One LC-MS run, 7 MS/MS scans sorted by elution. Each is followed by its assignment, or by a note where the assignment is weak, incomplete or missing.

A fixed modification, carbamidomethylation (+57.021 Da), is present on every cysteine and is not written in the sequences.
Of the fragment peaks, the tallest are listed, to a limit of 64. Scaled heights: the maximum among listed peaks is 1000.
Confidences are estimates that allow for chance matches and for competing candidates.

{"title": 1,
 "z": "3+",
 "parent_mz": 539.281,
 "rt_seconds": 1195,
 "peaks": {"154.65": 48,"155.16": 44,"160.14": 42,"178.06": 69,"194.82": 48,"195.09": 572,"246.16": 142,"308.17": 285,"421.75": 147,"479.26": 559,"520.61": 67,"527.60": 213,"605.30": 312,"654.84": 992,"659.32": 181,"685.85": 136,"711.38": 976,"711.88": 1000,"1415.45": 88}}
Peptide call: GHIVHDDRPTLEAR
Conf.: fairly high
Backbone bonds with an ion: 6 of 13
Order taken from the database: G1-H2, H5-D6, R8-E12, A13-R14
Fragment assignments: 195.09 [b2], 246.16 [y2], 308.17 [b3], 421.75 [y7²⁺], 479.26 [y8²⁺], 605.30 [y10²⁺], 654.84 [y11²⁺], 659.32 [b6], 685.85 [b12²⁺], 711.38 [y12²⁺], 711.88 [y12²⁺ iso1]

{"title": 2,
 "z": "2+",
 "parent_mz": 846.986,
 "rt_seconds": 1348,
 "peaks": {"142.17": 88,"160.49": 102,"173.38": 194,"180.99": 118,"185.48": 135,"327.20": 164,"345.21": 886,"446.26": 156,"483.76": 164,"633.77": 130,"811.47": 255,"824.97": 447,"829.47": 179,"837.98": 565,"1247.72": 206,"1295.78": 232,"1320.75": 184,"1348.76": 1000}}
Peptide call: APTQPLRPIATTTPTK
Conf.: fairly high
Backbone bonds with an ion: 4 of 15
Order taken from the database: P2-Q4, P5-T12, P14-K16
Fragment assignments: 327.20 [y3-H2O], 345.21 [y3], 446.26 [y4], 811.47 [y15²⁺], 837.98 [prec-H2O²⁺], 1295.78 [y12], 1320.75 [a13], 1348.76 [b13]

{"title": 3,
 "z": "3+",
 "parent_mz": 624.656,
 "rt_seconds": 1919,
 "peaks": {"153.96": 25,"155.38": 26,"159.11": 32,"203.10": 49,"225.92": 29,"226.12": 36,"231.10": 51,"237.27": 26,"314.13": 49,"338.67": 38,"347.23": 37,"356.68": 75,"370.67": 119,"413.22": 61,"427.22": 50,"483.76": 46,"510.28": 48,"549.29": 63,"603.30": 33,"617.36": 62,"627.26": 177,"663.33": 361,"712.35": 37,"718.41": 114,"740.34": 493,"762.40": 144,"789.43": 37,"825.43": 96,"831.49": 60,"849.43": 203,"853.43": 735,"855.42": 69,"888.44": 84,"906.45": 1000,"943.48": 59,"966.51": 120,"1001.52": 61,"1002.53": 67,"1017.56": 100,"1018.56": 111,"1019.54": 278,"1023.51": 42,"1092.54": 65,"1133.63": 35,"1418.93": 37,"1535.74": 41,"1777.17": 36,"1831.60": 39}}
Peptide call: IHNM[+15.9949]DLLLGSVNSDLSK
Conf.: high
Backbone bonds with an ion: 9 of 16
Order taken from the database: I1-D5, S13-D14, L15-K17
Fragment assignments: 314.13 [b5²⁺], 347.23 [y3], 370.67 [b6²⁺], 427.22 [b7²⁺], 483.76 [b8²⁺], 510.28 [y10²⁺], 549.29 [y5], 627.26 [b5], 663.33 [y6], 712.35 [a6], 740.34 [b6], 762.40 [y7], 825.43 [a7], 849.43 [y8], 853.43 [b7], 888.44 [y9-H2O], 906.45 [y9], 966.51 [b8], 1001.52 [y10-H2O], 1002.53 [y10-H2O iso1], 1019.54 [y10]

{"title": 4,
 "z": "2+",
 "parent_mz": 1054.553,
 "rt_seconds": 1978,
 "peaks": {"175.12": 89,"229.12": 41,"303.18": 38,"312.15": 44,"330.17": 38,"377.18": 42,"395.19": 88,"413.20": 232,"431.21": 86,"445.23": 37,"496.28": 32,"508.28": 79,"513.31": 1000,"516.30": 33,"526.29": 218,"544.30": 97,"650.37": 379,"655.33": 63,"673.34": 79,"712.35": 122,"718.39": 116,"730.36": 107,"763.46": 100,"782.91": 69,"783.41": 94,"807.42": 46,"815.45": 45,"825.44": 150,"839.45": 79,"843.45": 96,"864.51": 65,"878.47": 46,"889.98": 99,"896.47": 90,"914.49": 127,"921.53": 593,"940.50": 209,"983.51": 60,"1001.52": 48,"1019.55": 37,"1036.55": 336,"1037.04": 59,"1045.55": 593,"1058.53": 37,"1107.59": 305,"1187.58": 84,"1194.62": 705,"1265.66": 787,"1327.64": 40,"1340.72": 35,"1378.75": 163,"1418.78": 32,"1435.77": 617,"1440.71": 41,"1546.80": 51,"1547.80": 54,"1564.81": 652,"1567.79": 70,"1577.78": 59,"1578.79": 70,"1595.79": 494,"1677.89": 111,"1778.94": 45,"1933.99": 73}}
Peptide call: EVTTIEGLASADGTLHPLQR
Conf.: high
Backbone bonds with an ion: 17 of 19
Order taken from the database: E1-V2, P17-L18
Fragment assignments: 175.12 [y1], 229.12 [b2], 303.18 [y2], 312.15 [b3-H2O], 330.17 [b3], 413.20 [b4-H2O], 431.21 [b4], 445.23 [int TTIE], 496.28 [y4-NH3], 513.31 [y4], 516.30 [a5], 526.29 [b5-H2O], 544.30 [b5], 650.37 [y5], 655.33 [b6-H2O], 673.34 [b6], 712.35 [b7-H2O], 718.39 [y14²⁺], 730.36 [b7], 763.46 [y6], 782.91 [y15²⁺], 783.41 [y15²⁺ iso1], 815.45 [a8], 825.44 [b8-H2O], 839.45 [y16²⁺], 843.45 [b8], 864.51 [y7], 889.98 [y17²⁺], 896.47 [b9-H2O], 914.49 [b9], 921.53 [y8], 940.50 [y18²⁺], 983.51 [b10-H2O], 1001.52 [b10], 1036.55 [y9], 1045.55 [prec-H2O²⁺], 1107.59 [y10], 1187.58 [b12], 1194.62 [y11], 1265.66 [y12], 1327.64 [b14-H2O], 1378.75 [y13], 1435.77 [y14], 1440.71 [b15-H2O], 1546.80 [y15-H2O], 1547.80 [y15-NH3], 1564.81 [y15], 1577.78 [b16-H2O], 1578.79 [b16-H2O iso1], 1595.79 [b16], 1677.89 [y16], 1778.94 [y17], 1933.99 [b19]

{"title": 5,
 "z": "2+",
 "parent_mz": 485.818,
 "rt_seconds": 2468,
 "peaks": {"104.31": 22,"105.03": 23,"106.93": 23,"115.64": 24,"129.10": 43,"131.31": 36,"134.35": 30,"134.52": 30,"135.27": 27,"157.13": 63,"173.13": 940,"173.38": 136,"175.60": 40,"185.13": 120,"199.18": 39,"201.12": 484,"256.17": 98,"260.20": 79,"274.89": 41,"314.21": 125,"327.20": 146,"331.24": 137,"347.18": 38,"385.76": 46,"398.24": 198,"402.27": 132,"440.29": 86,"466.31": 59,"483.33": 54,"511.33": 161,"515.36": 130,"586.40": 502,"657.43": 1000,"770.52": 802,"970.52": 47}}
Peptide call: SLIAALAALK
Conf.: high
Backbone bonds with an ion: 7 of 9
Order taken from the database: S1-L2, L9-K10
Fragment assignments: 129.10 [y1-H2O], 157.13 [int IA-CO], 173.13 [a2], 185.13 [int IA], 201.12 [b2], 256.17 [int IAA], 260.20 [y2], 314.21 [b3], 327.20 [int AALA], 331.24 [y3], 385.76 [y8²⁺], 402.27 [y4], 515.36 [y5], 586.40 [y6], 657.43 [y7], 770.52 [y8]

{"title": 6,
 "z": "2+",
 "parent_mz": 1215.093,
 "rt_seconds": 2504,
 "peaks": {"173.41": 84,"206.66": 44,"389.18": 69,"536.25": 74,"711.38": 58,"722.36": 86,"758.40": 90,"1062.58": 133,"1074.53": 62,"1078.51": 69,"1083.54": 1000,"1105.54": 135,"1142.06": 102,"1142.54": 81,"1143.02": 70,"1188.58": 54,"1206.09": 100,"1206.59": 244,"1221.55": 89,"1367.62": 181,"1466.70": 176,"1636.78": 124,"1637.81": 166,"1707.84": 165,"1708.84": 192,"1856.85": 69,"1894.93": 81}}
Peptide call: FPYQSVAGLVFDSGSYHANLEK
Conf.: fairly high
Backbone bonds with an ion: 8 of 21
Order taken from the database: F1-Q4, S5-V6, G8-L9, F11-D12, S13-Y16, H17-E21
Fragment assignments: 536.25 [b4], 711.38 [y6], 722.36 [b6], 1062.58 [b10], 1105.54 [y10], 1142.06 [b21²⁺], 1206.09 [prec-H2O²⁺], 1206.59 [prec-NH3²⁺], 1367.62 [y12], 1466.70 [y13], 1636.78 [y15], 1707.84 [y16], 1708.84 [y16 iso1]

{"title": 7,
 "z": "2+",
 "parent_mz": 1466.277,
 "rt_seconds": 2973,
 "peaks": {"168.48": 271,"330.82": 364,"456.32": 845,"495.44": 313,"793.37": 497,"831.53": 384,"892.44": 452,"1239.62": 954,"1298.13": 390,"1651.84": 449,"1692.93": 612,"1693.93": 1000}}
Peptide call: [-17.0265]-QPGGYVAHVLYAPAATAPFTYAFVPVIK
Conf.: low
Fragment assignments: 456.32 [y4], 793.37 [b8], 892.44 [b9], 1239.62 [b12], 1692.93 [y16], 1693.93 [y16 iso1]

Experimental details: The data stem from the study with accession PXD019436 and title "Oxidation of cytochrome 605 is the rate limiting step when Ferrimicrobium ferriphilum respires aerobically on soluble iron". Sample: Ferrimicrobium acidiphilum DSM 19497. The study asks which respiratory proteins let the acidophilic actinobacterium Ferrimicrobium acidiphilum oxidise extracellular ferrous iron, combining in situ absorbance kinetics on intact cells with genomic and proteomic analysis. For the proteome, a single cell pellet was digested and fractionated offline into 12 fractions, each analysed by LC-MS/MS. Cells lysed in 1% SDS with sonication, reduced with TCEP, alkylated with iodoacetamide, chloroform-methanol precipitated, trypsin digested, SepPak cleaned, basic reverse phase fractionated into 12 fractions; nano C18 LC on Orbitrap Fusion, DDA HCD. Sample conditions: strain: DSM 19497; material: cells. Protease used: trypsin. The fragmentation method was HCD, and the measurements were made on Orbitrap Fusion.